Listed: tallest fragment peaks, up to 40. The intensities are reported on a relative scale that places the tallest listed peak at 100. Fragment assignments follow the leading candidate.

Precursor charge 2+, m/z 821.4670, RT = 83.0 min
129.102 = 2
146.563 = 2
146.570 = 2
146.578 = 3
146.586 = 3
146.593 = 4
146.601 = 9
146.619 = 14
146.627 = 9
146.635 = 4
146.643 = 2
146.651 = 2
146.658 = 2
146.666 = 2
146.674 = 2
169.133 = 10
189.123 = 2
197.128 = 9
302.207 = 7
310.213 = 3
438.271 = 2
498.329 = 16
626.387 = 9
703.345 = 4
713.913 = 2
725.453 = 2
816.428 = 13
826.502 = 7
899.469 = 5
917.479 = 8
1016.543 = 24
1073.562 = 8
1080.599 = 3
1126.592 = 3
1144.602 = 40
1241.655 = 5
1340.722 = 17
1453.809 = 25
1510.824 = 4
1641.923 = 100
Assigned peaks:
* 169.133 = PV-CO internal
* 189.123 = y_2
* 197.128 = PV internal
* 302.207 = y_3
* 310.213 = PVI internal
* 498.329 = y_5
* 626.387 = y_7
* 703.345 = b_6
* 725.453 = y_8
* 816.428 = b_7
* 826.502 = y_9
* 899.469 = b_8-H2O
* 917.479 = b_8
* 1016.543 = b_9
* 1073.562 = b_10
* 1080.599 = b_11-CH4SO
* 1126.592 = b_11-H2O
* 1144.602 = b_11
* 1241.655 = b_12
* 1340.722 = b_13
* 1453.809 = b_14
* 1510.824 = b_15
* 1641.923 = parent
Match: KIM[+15.9949]DQAITVGAPVIGL
Reliability: 99%
Modified residues: oxidation on M3
Formula: C73H128N18O22S
Theoretical neutral mass: 1640.9171 Da
Precursor mass error: +1.4 ppm
From protein: Propionyl-CoA carboxylase beta chain, mitochondrial (PCCB, P05166)
Position in protein: 143-158
Precursor neutral mass: 1640.919 Da
Order not fixed by the main ion series: K1-A6

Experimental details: Species: Homo sapiens. The sample: run type: fraction series; strain: SK-N-MC expressing HLA-A*02:01; material: cells; health: Ewing sarcoma; treatment: untreated; extract: HLA class I peptides (bb7.2 immunoprecipitation); fraction: 2. Data were acquired on peptides that had not been treated with a protease. For these measurements the instrument was Orbitrap Fusion.